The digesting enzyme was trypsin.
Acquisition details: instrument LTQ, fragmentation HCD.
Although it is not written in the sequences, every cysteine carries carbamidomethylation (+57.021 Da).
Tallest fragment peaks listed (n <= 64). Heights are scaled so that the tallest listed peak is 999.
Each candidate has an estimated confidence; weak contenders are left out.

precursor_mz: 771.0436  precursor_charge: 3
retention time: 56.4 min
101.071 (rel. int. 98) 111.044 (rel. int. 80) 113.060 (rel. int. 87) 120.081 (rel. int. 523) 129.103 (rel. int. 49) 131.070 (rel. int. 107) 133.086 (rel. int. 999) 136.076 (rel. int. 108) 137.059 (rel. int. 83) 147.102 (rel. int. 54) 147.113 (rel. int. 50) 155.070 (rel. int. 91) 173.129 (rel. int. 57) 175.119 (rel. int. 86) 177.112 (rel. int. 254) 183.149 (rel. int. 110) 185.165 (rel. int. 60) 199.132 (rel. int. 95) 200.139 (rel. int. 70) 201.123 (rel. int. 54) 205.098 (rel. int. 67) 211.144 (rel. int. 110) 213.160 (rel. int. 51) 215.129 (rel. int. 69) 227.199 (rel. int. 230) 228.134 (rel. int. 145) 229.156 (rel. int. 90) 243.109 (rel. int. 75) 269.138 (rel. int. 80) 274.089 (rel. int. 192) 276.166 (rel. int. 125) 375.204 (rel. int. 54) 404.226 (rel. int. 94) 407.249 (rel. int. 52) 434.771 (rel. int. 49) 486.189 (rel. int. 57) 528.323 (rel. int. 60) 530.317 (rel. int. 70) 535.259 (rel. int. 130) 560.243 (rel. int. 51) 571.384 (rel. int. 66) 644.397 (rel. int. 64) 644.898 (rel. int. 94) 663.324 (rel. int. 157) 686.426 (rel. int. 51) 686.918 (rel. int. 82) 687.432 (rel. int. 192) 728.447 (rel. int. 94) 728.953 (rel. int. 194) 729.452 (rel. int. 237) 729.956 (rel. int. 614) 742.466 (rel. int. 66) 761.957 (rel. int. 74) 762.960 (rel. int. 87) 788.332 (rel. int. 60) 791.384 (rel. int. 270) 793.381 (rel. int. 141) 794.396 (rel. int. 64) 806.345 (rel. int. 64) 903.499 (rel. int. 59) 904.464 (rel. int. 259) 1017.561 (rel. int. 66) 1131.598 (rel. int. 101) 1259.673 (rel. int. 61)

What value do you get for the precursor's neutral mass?
2310.109 Da, obtained as 3 × (m/z − 1.00728).

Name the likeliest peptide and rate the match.
QSTADMTAFVQNLLQQMQTR
Reliability: confident, 99%
Alternatives: -

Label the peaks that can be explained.
ion	m/z
a1	101.071
F immonium	120.081
y1	175.119
y2	276.166
internal FVQ	375.204
y3	404.226
b5-17	486.189
y4	535.259
y5	663.324
b8-18	788.332
y6	791.384
b8	806.345
y7	904.464
y8	1017.561
y9	1131.598
y10	1259.673

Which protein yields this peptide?
Heat shock factor-binding protein (HSBP, Q8GW48), residues 11 to 30 (shared; other genes: 2).

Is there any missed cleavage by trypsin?
No missed cleavages.